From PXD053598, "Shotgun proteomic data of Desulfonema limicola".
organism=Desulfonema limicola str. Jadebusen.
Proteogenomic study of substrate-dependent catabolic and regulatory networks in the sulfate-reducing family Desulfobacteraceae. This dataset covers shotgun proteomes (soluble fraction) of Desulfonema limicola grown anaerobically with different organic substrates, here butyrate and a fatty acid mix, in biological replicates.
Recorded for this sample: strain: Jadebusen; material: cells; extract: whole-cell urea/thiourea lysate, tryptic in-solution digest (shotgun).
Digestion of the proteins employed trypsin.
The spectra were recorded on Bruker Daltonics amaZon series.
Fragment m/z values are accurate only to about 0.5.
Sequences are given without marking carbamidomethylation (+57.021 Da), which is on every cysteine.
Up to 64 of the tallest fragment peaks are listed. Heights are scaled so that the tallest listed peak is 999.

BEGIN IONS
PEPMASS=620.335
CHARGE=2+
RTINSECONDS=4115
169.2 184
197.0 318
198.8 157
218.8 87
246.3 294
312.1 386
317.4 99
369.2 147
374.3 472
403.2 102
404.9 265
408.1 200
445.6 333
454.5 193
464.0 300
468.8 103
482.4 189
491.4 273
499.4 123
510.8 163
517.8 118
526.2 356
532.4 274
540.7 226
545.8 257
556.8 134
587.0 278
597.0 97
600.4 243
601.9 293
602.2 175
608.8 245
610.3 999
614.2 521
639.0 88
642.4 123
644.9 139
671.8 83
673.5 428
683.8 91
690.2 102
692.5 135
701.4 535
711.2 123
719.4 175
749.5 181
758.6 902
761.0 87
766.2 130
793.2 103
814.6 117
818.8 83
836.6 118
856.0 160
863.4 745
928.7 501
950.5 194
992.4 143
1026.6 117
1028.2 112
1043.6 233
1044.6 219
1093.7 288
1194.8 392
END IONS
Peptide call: PVDGLGPISQEK
Estimated probability: 0.99
Modified residues: none; Matched intensity: 30%; Backbone bonds with an ion: 8 of 11; Protein match: ATP synthase subunit beta (atpD, A0A975B4D3); Taxon: Desulfonema limicola; Order not fixed by the main ion series: P1-V2, P7-I8, Q10-E11
Interpreted peaks: {"169.2": "a2", "197.0": "b2", "312.1": "b3", "369.2": "b4", "454.5": "a5", "482.4": "b5", "491.4": "y4", "701.4": "y6", "749.5": "b8", "758.6": "y7", "836.6": "b9", "928.7": "y9", "1026.6": "y10-NH3", "1043.6": "y10", "1093.7": "b11"}